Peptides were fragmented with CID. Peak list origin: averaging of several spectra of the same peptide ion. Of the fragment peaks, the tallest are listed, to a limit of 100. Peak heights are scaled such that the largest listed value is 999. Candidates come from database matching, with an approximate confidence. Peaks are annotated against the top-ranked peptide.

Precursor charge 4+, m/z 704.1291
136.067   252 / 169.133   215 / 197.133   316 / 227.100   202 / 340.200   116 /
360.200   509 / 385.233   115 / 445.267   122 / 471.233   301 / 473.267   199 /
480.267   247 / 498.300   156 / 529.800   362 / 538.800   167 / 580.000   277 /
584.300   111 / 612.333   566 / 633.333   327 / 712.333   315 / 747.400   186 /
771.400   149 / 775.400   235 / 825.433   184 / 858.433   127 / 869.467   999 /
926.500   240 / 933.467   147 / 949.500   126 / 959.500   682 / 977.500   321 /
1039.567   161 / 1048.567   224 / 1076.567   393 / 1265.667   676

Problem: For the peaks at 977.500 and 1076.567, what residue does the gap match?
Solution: The match is valine (V): gap 99.067, residue mass 99.068.

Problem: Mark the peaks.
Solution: int(PE) (227.100), b3 (385.233), b8-H2O++ (480.267), b4 (498.300), b9-H2O++ (529.800), b9++ (538.800), y16+++ (580.000), y5 (584.300), b5 (612.333), y12++ (633.333), y7 (712.333), y14++ (771.400), b6 (775.400), y8 (825.433), b7-H2O (858.433), y16++ (869.467), y9 (926.500), a8 (949.500), b8-H2O (959.500), b8 (977.500), y10 (1039.567), a9 (1048.567), b9 (1076.567), y12 (1265.667)

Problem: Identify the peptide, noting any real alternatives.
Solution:
  REVLNYTTVPVYLPEITIGAHQGSR	confident, 99%

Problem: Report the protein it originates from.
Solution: NADH dehydrogenase [ubiquinone] 1 alpha subcomplex subunit 10, mitochondrial (Ndufa10, Q561S0), residues 302 to 326.

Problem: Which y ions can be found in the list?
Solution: y5, y7, y8, y9, y10, y12, y14 and y16.

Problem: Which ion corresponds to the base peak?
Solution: m/z 869.467 corresponds to y16++, i.e. the last 16 residues (PVYLPEITIGAHQGSR), charge 2+.

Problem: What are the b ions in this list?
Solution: b3, b4, b5, b6, b8 and b9.